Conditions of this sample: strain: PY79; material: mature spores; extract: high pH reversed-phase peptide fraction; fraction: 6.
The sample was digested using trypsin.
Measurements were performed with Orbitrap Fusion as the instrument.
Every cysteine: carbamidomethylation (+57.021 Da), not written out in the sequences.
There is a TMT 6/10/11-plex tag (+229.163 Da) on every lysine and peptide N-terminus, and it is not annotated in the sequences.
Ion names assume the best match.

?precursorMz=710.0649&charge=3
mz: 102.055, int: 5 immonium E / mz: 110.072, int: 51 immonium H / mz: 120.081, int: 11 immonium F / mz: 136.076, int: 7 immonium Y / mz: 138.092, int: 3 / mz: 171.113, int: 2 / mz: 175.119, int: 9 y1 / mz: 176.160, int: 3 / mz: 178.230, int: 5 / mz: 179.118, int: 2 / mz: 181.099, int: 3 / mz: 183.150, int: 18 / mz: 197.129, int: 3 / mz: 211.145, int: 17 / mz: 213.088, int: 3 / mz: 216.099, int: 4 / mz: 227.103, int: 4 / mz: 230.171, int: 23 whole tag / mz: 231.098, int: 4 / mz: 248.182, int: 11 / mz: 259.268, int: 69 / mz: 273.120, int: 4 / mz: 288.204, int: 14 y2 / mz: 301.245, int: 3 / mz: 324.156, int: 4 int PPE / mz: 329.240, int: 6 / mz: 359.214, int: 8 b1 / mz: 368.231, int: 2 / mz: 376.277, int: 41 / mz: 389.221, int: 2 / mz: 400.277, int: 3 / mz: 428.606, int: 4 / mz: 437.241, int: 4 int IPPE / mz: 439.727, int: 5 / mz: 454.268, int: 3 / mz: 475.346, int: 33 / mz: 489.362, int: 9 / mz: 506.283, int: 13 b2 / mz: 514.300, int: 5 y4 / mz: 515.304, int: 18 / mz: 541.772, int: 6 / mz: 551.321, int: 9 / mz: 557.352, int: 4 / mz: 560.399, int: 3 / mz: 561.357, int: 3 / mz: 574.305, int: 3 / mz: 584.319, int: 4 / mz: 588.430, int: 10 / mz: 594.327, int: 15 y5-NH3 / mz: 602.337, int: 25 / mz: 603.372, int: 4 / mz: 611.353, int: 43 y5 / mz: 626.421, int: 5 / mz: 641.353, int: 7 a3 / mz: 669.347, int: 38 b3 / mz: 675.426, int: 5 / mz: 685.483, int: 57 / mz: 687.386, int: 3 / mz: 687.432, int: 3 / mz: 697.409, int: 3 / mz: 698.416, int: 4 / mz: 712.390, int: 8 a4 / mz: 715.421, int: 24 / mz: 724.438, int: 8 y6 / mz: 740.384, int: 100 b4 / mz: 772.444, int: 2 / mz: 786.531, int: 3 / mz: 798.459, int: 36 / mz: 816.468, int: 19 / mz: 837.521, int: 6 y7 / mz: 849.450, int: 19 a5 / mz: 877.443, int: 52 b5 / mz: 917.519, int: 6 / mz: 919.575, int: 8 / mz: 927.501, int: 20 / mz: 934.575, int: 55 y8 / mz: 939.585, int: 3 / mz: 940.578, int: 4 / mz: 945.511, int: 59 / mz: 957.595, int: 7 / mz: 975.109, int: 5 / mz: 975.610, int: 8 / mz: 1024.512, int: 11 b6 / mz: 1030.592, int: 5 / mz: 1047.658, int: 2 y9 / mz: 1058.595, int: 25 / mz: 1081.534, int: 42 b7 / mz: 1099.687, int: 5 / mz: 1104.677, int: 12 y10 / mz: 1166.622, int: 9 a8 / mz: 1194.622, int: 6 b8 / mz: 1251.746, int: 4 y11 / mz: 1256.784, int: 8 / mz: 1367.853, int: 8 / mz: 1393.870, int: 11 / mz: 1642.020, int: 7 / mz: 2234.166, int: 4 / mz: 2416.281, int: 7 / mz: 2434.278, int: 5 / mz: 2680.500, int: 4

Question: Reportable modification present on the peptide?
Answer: No, none to report.

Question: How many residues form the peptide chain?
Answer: The peptide has 16 residues.

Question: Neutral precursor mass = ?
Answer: Using (m/z − 1.00728) × 3, the mass is 2127.173 Da.

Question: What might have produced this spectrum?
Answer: EFYAHFGLPLIPPEIR
Confidence in the match: firm
Also possible: none

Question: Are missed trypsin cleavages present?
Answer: No, none.

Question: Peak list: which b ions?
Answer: b1, b2, b3, b4, b5, b6, b7 and b8.